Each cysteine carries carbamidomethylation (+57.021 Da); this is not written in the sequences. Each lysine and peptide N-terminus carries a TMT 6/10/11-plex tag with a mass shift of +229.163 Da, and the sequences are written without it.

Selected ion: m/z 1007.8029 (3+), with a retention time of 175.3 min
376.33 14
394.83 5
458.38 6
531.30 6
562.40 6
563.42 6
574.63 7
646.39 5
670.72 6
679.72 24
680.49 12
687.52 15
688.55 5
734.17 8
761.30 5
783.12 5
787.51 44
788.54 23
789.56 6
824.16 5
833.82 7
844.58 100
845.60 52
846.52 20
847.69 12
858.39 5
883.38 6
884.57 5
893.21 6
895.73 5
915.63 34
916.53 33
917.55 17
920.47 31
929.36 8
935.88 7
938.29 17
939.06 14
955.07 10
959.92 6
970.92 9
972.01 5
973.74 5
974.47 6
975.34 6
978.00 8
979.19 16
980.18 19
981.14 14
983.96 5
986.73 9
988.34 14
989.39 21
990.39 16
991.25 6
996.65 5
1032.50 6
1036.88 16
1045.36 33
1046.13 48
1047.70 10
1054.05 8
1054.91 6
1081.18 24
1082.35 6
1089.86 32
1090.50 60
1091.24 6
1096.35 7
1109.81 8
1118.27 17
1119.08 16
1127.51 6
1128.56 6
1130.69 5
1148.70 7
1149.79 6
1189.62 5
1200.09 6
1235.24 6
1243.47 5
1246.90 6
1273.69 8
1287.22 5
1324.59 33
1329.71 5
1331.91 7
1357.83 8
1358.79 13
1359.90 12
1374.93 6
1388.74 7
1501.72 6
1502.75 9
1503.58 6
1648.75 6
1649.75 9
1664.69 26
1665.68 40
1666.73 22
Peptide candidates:
- M[Oxidation]TEEFDEDSGDYPLTMAGPQWK (prob. 99%)
Molecular formula: C127[13C]8H199N27[15N]2O45S2
Theoretical neutral mass: 3020.3825 Da
Mass error: +1.4 ppm
Bond coverage: 12 of 21
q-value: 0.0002
Taxon: Homo sapiens
Neutral mass: 3020.387 Da
Stretches of unproven order: M1-F5, D6-E7, D8-S9, G10-D11, P13-L14, P19-Q20
Fragment annotation: 844.58 is y5, 845.60 is y5 13C, 787.51 is y4, 915.63 is y6, 1045.36 is b16-18^2+, 1089.86 is b17^2+, 1664.69 is b12, 679.72 is y10^2+, 788.54 is y4 13C, 938.29 is b14^2+, 1118.27 is b18^2+, 988.34 is b15^2+, 376.33 is y1, 1054.05 is b16^2+, 1357.83 is y10, 1501.72 is b11, 562.40 is y2, 458.38 is y6^2+, 883.38 is b5, 1127.51 is b7, 1130.69 is y8-17, 1329.71 is b9

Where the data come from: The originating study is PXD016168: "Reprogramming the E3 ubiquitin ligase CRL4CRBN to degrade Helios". Taxonomy: Homo sapiens. Urea lysis, reduction/alkylation, methanol/chloroform precipitation, LysC/trypsin digestion, TMT 11-plex labelling, high-pH reversed-phase fractionation into 24 pooled fractions; nanoLC 190 min gradient on Orbitrap Fusion Lumos. Experimental condition: run type: fraction series; strain: Jurkat; material: cells; health: T-cell acute lymphoblastic leukemia cell line; time: 4 hours; tmt channels: vehicle (DMSO) x3, ALV1 1 µM, ALV2 1 µM; fraction: 19. Proteolytic enzyme: trypsin. The peptide ions were fragmented by CID; the mass spectrometer was Orbitrap Fusion Lumos. Fragments were measured at unit resolution, so match them within 0.5 m/z.